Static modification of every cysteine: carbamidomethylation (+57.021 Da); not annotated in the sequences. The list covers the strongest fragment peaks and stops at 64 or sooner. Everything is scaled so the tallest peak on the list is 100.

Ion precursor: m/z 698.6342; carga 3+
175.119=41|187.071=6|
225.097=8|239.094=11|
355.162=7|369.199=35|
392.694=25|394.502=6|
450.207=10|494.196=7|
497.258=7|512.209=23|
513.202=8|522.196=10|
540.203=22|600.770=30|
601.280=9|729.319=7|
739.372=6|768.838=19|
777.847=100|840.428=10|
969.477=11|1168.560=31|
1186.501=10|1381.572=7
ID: GEESHPAADVSDDGRSDGHR, 0.90
Mods: none | Cleavages seen: 8 of 19 | Neutral mass: 2092.881 Da | Stretches of unproven order: G1-E2, E3-H5, A7-D9, V10-D12, G14-D17, G18-H19
Peak labels:
175.119  y1
369.199  y3
392.694  y7^2
450.207  y8^2
600.770  y11^2
729.319  y14^2
777.847  y15^2
187.071  b2
540.203  b5
768.838  y15-H2O^2
522.196  b5-H2O
512.209  a5
225.097  int. SH
355.162  int. PAAD

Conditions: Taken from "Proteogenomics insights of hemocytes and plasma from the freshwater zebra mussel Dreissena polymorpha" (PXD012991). Sample origin: Dreissena polymorpha. Protease: trypsin. The mass spectrometer was Q Exactive.